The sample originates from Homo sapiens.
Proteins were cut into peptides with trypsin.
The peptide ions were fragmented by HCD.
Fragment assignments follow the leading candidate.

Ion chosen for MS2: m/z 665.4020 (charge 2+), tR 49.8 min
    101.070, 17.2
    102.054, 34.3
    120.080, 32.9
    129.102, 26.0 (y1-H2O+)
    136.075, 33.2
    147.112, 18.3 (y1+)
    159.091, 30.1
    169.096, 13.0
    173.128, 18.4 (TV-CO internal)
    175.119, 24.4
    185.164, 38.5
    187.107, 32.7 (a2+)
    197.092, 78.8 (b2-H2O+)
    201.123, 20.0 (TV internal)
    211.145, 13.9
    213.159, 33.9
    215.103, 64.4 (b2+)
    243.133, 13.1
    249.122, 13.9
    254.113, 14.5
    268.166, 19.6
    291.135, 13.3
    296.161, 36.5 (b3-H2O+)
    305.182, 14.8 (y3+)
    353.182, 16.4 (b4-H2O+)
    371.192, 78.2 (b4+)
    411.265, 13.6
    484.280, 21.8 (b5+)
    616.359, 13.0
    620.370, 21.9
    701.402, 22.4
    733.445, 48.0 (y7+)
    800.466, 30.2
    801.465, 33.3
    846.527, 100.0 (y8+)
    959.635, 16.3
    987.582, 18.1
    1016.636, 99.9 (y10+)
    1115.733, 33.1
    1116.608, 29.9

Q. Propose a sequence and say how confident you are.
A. (+42.01)-ATVGILITTIASK (confidence 0.99)

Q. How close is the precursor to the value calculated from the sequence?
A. Referenced to the computed m/z of 665.4030, the error is -1.6 ppm.

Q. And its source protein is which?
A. Transportin-1 (TNPO1, Q92973), residues 116 to 128.

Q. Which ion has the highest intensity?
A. m/z 846.527 corresponds to y8+, i.e. the last 8 residues (LITTIASK), charge 1+.

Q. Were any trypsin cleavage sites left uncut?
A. Missed cleavages: none.